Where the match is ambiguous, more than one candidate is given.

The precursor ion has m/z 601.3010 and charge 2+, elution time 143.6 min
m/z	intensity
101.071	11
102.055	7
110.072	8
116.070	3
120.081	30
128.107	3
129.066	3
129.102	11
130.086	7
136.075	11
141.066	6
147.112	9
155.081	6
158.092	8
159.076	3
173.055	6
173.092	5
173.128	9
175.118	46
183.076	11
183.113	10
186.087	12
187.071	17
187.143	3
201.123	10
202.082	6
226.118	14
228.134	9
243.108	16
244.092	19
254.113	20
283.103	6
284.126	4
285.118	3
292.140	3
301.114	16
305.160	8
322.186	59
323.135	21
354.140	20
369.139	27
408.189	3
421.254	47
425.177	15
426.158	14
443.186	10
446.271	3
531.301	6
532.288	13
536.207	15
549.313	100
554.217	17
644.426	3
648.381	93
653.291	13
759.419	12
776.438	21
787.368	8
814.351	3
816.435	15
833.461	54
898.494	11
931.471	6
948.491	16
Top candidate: [-17.0265]-QAADGQVQVFR
Confidence: confident
Modifications: cyclisation to pyroglutamate on the N-terminus | Monoisotopic mass: 1200.5887 Da | Mass error: -1.1 ppm | Explained intensity: 75% | Species: Homo sapiens | Precursor neutral mass: 1200.587 Da | Residues the ladder does not order: Q1-A2
Assigned peaks: 101.071 (Q immonium) | 120.081 (F immonium) | 155.081 (a2+) | 158.092 (y1-NH3+) | 159.076 (internal AD-CO) | 173.055 (internal DG) | 175.118 (y1+) | 183.076 (b2+) | 186.087 (internal GQ) | 187.071 (internal AD) | 226.118 (a3+) | 228.134 (internal QV) | 244.092 (internal ADG) | 254.113 (b3+) | 301.114 (internal DGQ) | 305.160 (y2-NH3+) | 322.186 (y2+) | 369.139 (b4+) | 421.254 (y3+) | 426.158 (b5+) | 531.301 (y4-H2O+) | 532.288 (y4-NH3+) | 536.207 (b6-H2O+) | 549.313 (y4+) | 554.217 (b6+) | 648.381 (y5+) | 653.291 (b7+) | 759.419 (y6-NH3+) | 776.438 (y6+) | 816.435 (y7-NH3+) | 833.461 (y7+) | 948.491 (y8+)

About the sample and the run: Sample source (organism): Homo sapiens. Experimental condition: fraction: 10. These are HCD spectra.